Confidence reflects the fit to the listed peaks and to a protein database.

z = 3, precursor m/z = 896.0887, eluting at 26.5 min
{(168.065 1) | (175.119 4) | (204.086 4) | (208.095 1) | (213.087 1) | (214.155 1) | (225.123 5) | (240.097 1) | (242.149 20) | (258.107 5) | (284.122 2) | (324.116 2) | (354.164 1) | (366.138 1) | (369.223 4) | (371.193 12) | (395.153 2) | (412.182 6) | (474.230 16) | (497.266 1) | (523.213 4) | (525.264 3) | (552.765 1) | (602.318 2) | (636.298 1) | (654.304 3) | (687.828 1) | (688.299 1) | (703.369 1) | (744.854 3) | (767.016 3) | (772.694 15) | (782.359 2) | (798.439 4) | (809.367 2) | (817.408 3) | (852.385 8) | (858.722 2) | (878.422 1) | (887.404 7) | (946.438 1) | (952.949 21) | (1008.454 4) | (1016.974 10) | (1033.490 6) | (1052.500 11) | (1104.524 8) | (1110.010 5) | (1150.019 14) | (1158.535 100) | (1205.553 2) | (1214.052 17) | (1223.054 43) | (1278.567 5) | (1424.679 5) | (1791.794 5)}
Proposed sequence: IQEPDAQISSENGNVASENTKPSDR
Reliability: secure
Modifications: none; Calculated mass: 2685.2478 Da; Mass error: -1.3 ppm; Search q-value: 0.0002
Assigned peaks: {"175.119": "y1", "213.087": "int(PD)", "214.155": "a2", "225.123": "b2-NH3", "240.097": "int(QE-H2O)", "242.149": "b2", "258.107": "int(QE)", "284.122": "int(PDA)", "354.164": "b3-NH3", "371.193": "b3", "412.182": "int(PDAQ)", "474.230": "y4", "525.264": "int(PDAQI)", "552.765": "y10 2+", "602.318": "y5", "636.298": "b6-H2O", "654.304": "b6", "687.828": "y13 2+", "703.369": "y6", "744.854": "y14 2+", "772.694": "y22 3+", "782.359": "b7", "809.367": "y15 2+", "817.408": "y7", "878.422": "b8-NH3", "887.404": "y17-H2O 2+", "952.949": "y18 2+", "1008.454": "y19-NH3 2+", "1016.974": "y19 2+", "1033.490": "y9", "1052.500": "y20 2+", "1104.524": "y10", "1110.010": "y21 2+", "1150.019": "y22-NH3 2+", "1158.535": "y22 2+", "1214.052": "y23-H2O 2+", "1223.054": "y23 2+", "1278.567": "y24-NH3 2+", "1791.794": "y17"}

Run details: Source organism: Arabidopsis thaliana. Arabidopsis cell cultures expressing GSrhino-tagged baits; GSrhino affinity pull-down, on-bead tryptic digestion; LC-MS/MS on Q Exactive; NSAF-based filtering against a control AP-MS dataset. Experimental condition: material: cell suspension culture; extract: GSrhino affinity purification, on-bead digest. Protease for the digest: trypsin. Spectra were acquired on Q Exactive.